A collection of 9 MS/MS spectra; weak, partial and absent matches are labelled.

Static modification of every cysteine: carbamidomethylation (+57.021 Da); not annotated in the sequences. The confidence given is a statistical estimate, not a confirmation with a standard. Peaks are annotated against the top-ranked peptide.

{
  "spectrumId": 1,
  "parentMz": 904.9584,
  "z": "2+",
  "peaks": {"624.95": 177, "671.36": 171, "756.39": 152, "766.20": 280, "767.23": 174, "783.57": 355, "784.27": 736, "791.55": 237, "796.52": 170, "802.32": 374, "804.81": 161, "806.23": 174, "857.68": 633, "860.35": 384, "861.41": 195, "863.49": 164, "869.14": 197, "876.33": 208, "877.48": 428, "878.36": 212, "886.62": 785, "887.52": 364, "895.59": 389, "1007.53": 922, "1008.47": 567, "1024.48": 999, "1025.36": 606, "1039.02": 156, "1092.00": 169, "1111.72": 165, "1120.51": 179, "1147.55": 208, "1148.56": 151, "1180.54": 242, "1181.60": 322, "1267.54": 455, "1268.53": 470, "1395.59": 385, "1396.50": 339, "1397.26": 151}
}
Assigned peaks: 877.48 (y8), 1024.48 (y9), 1180.54 (y11), 1267.54 (y12), 1395.59 (y14), 783.57 (y16(2+)), 784.27 (b9), 860.35 (y8-NH3), 756.39 (a9), 895.59 (parent-H2O(2+)), 861.41 (y8-NH3 isotope), 878.36 (y8 isotope), 1025.36 (y9 isotope), 1396.50 (y14 isotope)
Candidate: LEGLGASGVFTENEAVSK via the M+1 peak
Chance of being right: 90%
Share of listed intensity explained: 43%; Protein: Enoyl-[acyl-carrier-protein] reductase, mitochondrial (KP509_01G021900, A0A8T2VI03); Neutral mass: 1807.902 Da (M+1 peak); Stretches of unproven order: L1-E2, G3-L4, G5-A6, G8-V9, T11-K18

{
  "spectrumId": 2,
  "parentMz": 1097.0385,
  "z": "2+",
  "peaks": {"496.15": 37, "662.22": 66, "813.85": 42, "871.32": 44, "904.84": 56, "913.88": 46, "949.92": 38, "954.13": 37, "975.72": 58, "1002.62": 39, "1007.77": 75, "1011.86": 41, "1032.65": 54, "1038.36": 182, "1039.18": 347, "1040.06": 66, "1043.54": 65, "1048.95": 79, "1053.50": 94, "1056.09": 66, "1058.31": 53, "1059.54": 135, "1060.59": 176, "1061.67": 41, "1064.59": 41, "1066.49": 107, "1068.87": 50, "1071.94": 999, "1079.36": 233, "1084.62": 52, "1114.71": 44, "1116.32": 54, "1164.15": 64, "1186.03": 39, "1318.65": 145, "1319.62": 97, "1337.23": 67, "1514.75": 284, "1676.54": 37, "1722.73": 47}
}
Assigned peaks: 1318.65 (y12), 1514.75 (y14), 1114.71 (y11-H2O), 662.22 (b7-NH3), 1043.54 (b10-H2O), 1319.62 (y12 isotope)
Candidate: FTTNSGAPVWNNNASLTVGSR
Chance of being right: 60%
Other contenders: something else [40%]
Neutral mass: 2192.062 Da

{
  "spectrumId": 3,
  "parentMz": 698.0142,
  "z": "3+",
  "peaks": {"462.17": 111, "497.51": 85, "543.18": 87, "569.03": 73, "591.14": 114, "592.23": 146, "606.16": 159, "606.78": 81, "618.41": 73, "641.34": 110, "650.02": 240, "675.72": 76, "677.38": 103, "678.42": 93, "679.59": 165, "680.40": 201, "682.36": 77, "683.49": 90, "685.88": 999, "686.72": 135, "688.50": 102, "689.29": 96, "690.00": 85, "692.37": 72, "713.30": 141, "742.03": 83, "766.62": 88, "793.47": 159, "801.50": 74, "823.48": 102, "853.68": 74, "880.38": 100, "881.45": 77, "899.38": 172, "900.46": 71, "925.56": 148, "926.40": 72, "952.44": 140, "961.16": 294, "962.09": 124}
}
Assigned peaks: 462.17 (y4), 692.37 (y6), 793.47 (y7), 880.38 (y8), 823.48 (y15(2+)), 925.56 (y17(2+)), 961.16 (y18(2+)), 606.16 (b12(2+)), 650.02 (b13(2+)), 742.03 (b15-H2O(2+)), 591.14 (y5 or y10(2+))
Candidate: AVAGFLSHAGWNSTTESVTR via the M+1 peak
Chance of being right: 99%
Share of listed intensity explained: 29%; Protein: Glycosyltransferase (KP509_19G060800, A0A8T2SLL1); Neutral mass: 2091.021 Da (M+1 peak); Stretches of unproven order: A1-V2, G4-F5, L6-N12, T15-E16, S17-R20

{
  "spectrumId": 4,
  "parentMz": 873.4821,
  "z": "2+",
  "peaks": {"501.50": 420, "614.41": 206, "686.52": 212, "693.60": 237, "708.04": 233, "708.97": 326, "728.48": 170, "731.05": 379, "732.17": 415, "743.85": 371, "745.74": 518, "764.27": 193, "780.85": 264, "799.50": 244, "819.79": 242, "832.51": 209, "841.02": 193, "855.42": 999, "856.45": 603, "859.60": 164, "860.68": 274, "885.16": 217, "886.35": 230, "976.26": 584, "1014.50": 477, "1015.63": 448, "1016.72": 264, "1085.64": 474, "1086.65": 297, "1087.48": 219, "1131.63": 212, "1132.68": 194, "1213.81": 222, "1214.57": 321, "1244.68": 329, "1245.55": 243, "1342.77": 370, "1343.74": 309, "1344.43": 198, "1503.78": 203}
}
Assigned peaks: 501.50 (y4), 614.41 (y5), 1014.50 (y9), 1085.64 (y10), 1213.81 (y11), 1342.77 (y12), 745.74 (y13(2+)), 780.85 (y14(2+)), 731.05 (b7), 832.51 (b8), 1131.63 (b11), 1244.68 (b12), 1086.65 (y10 isotope), 1245.55 (b12 isotope), 1343.74 (y12 isotope)
Candidate: AIAM[+15.9949]EQATDALIQLIK via the M+1 peak
Chance of being right: 99%
Share of listed intensity explained: 39%; Protein: 4-hydroxy-3-methylbut-2-en-1-yl diphosphate synthase (ferredoxin), chloroplastic (KP509_17G077300, A0A8T2SWD7); Neutral mass: 1744.950 Da (M+1 peak); Stretches of unproven order: A1-I2, D9-L11, Q13-K16

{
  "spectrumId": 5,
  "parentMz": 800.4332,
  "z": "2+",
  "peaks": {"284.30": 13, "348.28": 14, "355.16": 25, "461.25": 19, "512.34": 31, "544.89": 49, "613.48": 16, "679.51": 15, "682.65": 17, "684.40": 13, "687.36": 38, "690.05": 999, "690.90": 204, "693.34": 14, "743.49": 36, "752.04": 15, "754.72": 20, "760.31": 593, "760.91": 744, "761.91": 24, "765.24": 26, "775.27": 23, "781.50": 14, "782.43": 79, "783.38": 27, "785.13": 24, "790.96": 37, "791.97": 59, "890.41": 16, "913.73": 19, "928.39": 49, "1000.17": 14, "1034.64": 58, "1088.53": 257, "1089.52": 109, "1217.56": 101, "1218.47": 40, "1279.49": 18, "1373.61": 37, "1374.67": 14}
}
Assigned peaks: 461.25 (y5), 1088.53 (y11), 544.89 (y11(2+)), 1217.56 (y12), 1373.61 (y14), 687.36 (y14(2+)), 512.34 (b5), 743.49 (y8-H2O), 355.16 (a4), 1089.52 (y11 isotope), 1218.47 (y12 isotope), 1374.67 (y14 isotope)
Candidate: LIGVEPTESNVLSGGK
Chance of being right: 90%
Error: +0.2 ppm; Share of listed intensity explained: 19%; Protein: Cysteine synthase (KP509_02G017000, A0A8T2VBN8); Neutral mass: 1598.852 Da; Stretches of unproven order: G3-V4, P6-V11, L12-K16

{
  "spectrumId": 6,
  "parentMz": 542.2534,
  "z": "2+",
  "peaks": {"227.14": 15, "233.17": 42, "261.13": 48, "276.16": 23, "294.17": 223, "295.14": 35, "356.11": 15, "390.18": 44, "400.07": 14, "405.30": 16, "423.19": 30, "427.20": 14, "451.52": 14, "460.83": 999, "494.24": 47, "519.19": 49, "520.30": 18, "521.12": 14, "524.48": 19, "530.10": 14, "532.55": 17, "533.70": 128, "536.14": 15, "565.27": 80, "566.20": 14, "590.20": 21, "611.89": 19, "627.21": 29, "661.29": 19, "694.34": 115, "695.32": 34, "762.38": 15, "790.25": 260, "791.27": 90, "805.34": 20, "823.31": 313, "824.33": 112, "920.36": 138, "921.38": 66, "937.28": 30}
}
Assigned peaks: 294.17 (y2), 423.19 (y3), 494.24 (y4), 565.27 (y5), 694.34 (y6), 823.31 (y7), 920.36 (y8), 460.83 (y8(2+)), 261.13 (b2), 390.18 (b3), 519.19 (b4), 590.20 (b5), 661.29 (b6), 790.25 (b7), 937.28 (b8), 276.16 (y2-H2O), 805.34 (y7-H2O), 233.17 (a2), 520.30 (b4 isotope), 566.20 (y5 isotope), 695.32 (y6 isotope), 791.27 (b7 isotope), 824.33 (y7 isotope), 921.38 (y8 isotope)
Candidate: YPQ[+0.9840]EAAEFK
Chance of being right: 99%
Error: +0.2 ppm; Share of listed intensity explained: 88%; Protein: transketolase (KP509_07G039000, A0A8T2UDM8); Neutral mass: 1082.492 Da; Stretches of unproven order: none

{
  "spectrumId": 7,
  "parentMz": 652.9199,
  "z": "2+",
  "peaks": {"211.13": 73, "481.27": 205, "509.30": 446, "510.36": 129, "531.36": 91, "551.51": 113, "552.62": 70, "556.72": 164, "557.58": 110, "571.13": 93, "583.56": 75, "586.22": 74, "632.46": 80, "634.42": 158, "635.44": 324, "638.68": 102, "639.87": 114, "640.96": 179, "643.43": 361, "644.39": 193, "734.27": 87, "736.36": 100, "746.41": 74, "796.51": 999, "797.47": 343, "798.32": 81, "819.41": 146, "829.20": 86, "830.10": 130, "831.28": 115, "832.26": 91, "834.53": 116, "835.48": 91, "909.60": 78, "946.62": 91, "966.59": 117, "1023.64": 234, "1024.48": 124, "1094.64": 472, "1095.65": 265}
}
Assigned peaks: 586.22 (y6), 796.51 (y8), 909.60 (y9), 966.59 (y10), 1023.64 (y11), 1094.64 (y12), 211.13 (b2), 509.30 (b6), 946.62 (b11), 481.27 (a6), 643.43 (parent-H2O(2+)), 510.36 (b6 isotope), 797.47 (y8 isotope), 1024.48 (y11 isotope), 1095.65 (y12 isotope)
Candidate: PLAGGLPIGAVLVK
Chance of being right: 99%
Error: +1.9 ppm; Share of listed intensity explained: 57%; Protein: Acetylornithine transaminase (KP509_32G040400, A0A8T2QUC5); Neutral mass: 1303.825 Da; Stretches of unproven order: P1-L2, P7-I8, G9-V11, L12-K14

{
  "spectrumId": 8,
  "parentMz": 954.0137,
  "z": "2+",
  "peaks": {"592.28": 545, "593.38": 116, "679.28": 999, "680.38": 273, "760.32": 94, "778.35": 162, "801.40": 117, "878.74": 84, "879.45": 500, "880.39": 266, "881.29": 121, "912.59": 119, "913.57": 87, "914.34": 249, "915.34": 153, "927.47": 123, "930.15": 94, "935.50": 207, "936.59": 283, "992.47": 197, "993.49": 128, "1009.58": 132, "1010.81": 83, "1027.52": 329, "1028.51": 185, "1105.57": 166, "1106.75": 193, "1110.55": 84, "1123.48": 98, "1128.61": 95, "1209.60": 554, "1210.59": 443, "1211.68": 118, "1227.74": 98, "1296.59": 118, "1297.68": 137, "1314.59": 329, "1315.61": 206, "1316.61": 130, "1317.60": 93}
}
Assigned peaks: 592.28 (y5), 679.28 (y6), 778.35 (y7), 879.45 (y8), 992.47 (y9), 1105.57 (y10), 801.40 (b8), 914.34 (b9), 1027.52 (b10), 1128.61 (b11), 1227.74 (b12), 1314.59 (b13), 760.32 (y7-H2O), 1009.58 (b10-H2O), 1110.55 (b11-H2O), 1209.60 (b12-H2O), 1296.59 (b13-H2O), 593.38 (y5 isotope), 680.38 (y6 isotope), 880.39 (y8 isotope), 915.34 (b9 isotope), 993.49 (y9 isotope), 1028.51 (b10 isotope), 1210.59 (b12-H2O isotope), 1315.61 (b13 isotope)
Candidate: AAITESDILITVSPNYAK via the M+1 peak
Chance of being right: 90%
Share of listed intensity explained: 77%; Protein: Starch synthase catalytic domain-containing protein (KP509_19G049200, A0A8T2SM76); Neutral mass: 1906.013 Da (M+1 peak); Stretches of unproven order: A1-I8, P14-K18

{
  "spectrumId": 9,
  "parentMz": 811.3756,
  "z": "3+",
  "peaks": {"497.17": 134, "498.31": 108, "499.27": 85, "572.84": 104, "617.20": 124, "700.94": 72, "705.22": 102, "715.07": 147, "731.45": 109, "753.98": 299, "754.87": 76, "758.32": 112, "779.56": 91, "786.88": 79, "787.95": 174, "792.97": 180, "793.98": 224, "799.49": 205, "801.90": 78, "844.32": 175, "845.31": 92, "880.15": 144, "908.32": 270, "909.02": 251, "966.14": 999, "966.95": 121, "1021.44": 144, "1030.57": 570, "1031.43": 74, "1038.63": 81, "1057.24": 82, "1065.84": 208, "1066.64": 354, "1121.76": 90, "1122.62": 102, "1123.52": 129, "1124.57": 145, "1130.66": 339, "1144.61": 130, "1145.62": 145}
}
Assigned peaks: 1144.61 (y10), 572.84 (y10(2+)), 700.94 (y12(2+)), 758.32 (y13(2+)), 793.98 (y14(2+)), 844.32 (y15(2+)), 880.15 (y16(2+)), 908.32 (y17(2+)), 966.14 (y18(2+)), 1030.57 (y19(2+)), 1130.66 (y21(2+)), 787.95 (y22(3+)), 617.20 (b6), 1038.63 (b20(2+)), 799.49 (b16-H2O(2+) or y7-H2O)
Candidate: ATEAEN[+0.9840]GATADQKPTEMDVDLPK
Chance of being right: 98%
Error: -0.4 ppm; Share of listed intensity explained: 52%; Protein: Heat shock 70 kDa protein 14 (KP509_02G028700, A0A8T2V7T7); Neutral mass: 2431.105 Da; Stretches of unproven order: E3-A4, Q12-K13, P14-D20, L21-K23

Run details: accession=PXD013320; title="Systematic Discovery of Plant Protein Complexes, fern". The sample was sourced from Ceratopteris richardii. The protease used was trypsin. The data come from Orbitrap Fusion. Fragments were measured at unit resolution, so match them within 0.5 m/z.